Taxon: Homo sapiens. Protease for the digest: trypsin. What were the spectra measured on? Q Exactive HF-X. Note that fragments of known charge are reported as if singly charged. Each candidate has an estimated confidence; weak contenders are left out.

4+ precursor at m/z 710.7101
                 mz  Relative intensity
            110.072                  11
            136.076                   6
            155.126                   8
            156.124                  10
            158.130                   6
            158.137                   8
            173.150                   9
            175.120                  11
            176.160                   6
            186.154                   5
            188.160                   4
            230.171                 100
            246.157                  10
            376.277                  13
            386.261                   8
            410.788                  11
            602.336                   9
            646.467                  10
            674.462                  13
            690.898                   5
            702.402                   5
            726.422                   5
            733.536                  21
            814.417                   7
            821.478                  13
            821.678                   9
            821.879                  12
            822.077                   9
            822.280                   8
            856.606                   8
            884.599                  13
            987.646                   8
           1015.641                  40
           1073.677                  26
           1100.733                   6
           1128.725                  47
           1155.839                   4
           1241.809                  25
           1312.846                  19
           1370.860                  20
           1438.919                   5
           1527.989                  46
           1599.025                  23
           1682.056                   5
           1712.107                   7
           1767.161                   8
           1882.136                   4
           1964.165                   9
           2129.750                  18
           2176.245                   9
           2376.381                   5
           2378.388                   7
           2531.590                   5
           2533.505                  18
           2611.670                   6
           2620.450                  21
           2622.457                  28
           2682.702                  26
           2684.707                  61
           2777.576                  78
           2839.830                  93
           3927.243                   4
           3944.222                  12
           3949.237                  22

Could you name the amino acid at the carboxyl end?
Lysine, K.

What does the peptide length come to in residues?
15 residues long.

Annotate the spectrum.
376.277 y1 +K(+229.16)
733.536 y2 +K(+229.16)
1073.677 y5 +PQD
1527.989 y7 +PK(+229.16)
1599.025 y8 +A
1712.107 y9 +I
674.462 b2 +(+229.16)-SK(+229.16)
386.261 b3^2 +P
884.599 b4 +L
1015.641 b5 +M
1128.725 b6 +L
1241.809 b7 +I
1312.846 b8 +A
1767.161 b10 +PK(+229.16)
646.467 a2
856.606 a4
987.646 a5
1100.733 a6
2839.830 precursor
230.171 whole tag

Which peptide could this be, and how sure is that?
(+229.16)-SK(+229.16)PLMLIAPK(+229.16)PQDK(+229.16)K(+229.16) - almost certain

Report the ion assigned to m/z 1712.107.
mz=1712.107; ion=y9; description=the last 9 residues (IAPKPQDKK), charge 1+

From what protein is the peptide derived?
Activity-dependent neuroprotector homeobox protein (ADNP, Q9H2P0), residues 265 to 279.

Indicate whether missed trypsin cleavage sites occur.
n = 1; after K14.

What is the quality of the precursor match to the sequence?
From the calculated m/z, 710.7100, an error of +0.2 ppm follows.